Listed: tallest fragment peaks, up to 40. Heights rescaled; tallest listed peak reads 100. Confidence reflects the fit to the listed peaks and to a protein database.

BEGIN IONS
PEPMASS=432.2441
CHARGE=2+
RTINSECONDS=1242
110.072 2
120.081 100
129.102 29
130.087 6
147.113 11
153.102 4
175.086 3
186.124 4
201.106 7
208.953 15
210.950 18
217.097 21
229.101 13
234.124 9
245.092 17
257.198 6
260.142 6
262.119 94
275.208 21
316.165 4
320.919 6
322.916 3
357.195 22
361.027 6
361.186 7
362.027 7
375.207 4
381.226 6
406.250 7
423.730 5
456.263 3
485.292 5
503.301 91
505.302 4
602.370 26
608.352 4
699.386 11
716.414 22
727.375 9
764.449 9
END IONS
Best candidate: FNVPMKK (very strong)
Monoisotopic mass: 862.4735 Da
Error: +0.2 ppm
Cleavages seen: 6 of 6
Organism: Homo sapiens
Measured neutral mass: 862.474 Da
Residues whose order the peaks leave open: none
Fragment matches: 120.081 = immonium F, 262.119 = b2, 503.301 = y4, 129.102 = y1-H2O, 602.370 = y5, 357.195 = int. PMK, 716.414 = y6, 275.208 = y2, 245.092 = b2-NH3, 229.101 = int. PM, 147.113 = y1, 699.386 = y6-NH3, 234.124 = a2, 201.106 = int. PM-CO, 406.250 = y3, 361.186 = b3, 260.142 = int. MK, 257.198 = y2-H2O, 130.087 = y1-NH3, 485.292 = y4-H2O, 423.730 = parent-NH3++, 456.263 = int. VPMK

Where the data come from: The sample under study is from Homo sapiens. Fragment ions were generated by HCD.